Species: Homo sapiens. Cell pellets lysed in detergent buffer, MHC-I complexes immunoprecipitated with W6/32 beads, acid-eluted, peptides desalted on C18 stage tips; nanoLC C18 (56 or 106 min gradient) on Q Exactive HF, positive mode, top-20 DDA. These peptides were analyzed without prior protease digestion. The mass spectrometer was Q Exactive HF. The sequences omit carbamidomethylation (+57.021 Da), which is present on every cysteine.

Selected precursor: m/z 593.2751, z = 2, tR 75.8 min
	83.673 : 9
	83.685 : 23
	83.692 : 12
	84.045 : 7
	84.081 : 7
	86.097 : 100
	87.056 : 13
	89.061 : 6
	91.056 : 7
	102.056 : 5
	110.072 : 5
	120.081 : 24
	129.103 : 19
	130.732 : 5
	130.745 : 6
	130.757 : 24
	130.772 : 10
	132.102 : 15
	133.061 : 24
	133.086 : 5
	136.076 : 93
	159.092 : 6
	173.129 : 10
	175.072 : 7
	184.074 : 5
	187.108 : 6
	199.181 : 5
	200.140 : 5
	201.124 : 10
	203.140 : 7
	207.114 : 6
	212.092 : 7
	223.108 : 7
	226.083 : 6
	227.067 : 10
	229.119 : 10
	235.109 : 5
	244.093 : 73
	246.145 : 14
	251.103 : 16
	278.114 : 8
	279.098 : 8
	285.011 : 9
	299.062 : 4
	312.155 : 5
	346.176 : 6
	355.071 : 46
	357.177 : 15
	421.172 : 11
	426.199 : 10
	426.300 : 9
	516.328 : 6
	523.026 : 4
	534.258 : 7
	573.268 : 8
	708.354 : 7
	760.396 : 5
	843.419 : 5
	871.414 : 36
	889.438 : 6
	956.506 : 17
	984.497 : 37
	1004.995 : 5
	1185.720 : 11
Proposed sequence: DQISFADYNL, 0.90
Modifications: none
Elemental formula: C53H76N12O19
Monoisotopic mass: 1184.5350 Da
Precursor error: +0.6 ppm
Intensity explained: 51%
Backbone bonds with an ion: 4 of 9
Measured neutral mass: 1184.536 Da
Order taken from the database: D1-Q2, S4-Y8
Assignments: 132.102: y1+, 246.145: y2+, 244.093: b2+, 357.177: b3+, 229.119: y2-NH3+, 226.083: b2-H2O+, 227.067: b2-NH3+, 426.199: b4-H2O+, 573.268: b5-H2O+, 173.129: internal-IS-CO, 201.124: internal-IS, 207.114: internal-SF-CO, 235.109: internal-SF, 251.103: internal-DY-CO, 278.114: internal-YN, 279.098: internal-DY, 421.172: internal-SFAD, 84.045: Imm-Q-NH3, 86.097: Imm-L/I, 87.056: Imm-N, 120.081: Imm-F, 136.076: Imm-Y